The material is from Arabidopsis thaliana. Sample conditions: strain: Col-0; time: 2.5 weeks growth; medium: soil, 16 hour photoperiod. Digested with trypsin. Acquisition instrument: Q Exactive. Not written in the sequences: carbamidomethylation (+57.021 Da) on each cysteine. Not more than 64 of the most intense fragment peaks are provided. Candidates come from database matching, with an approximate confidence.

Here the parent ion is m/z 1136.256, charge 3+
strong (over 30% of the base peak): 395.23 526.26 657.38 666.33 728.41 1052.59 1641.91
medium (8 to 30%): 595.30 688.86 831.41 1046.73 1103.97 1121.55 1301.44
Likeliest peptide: (-17.03)-QLAVMSAFLGPDQAATEQLLATDPQVAPWVQK [weak]
Neutral mass: 3405.746 Da
Identified fragments: 395.23 = b4 | 526.26 = b5 | 595.30 = b6-H2O | 657.38 = y5 | 666.33 = b7-H2O | 728.41 = y6 | 831.41 = b8 | 1052.59 = y9